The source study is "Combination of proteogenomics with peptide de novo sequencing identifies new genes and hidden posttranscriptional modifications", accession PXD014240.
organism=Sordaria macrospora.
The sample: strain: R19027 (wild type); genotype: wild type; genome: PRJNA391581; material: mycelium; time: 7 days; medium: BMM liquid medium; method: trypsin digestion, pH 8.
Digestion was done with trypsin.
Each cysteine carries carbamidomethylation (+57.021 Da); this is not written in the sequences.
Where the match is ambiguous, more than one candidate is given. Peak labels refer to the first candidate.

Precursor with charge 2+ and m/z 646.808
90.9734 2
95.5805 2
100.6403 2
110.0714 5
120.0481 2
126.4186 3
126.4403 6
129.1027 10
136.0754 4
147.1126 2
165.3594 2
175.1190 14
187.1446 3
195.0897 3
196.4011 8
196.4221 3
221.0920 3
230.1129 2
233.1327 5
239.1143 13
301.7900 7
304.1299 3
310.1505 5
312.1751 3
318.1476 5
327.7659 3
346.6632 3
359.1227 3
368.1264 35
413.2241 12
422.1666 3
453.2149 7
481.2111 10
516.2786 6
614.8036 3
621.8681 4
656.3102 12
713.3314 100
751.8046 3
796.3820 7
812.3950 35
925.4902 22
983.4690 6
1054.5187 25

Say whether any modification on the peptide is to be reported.
Yes. To report: oxidation on M3.

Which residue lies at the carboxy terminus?
Residue: arginine (R).

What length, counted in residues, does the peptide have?
It has 12 residues.

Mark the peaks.
175.1190: y1 +R, 312.1751: y2 +H, 413.2241: y3 +T, 656.3102: y6 +GAD, 713.3314: y7 +G, 812.3950: y8 +V, 925.4902: y9 +L, 221.0920: b2 +YG, 368.1264: b3 +M[Oxidation], 481.2111: b4 +L, 1054.5187: y10-H2O, 304.1299: b3-CH4SO, 516.2786: b5-CH4SO, 453.2149: a4, 614.8036: p-CH4SO++, 239.1143: TH internal, 318.1476: GM[Oxidation]L internal, 110.0714: H immonium, 136.0754: Y immonium

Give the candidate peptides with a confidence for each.
YGM[Oxidation]LVGGADTHR (confident, 99%)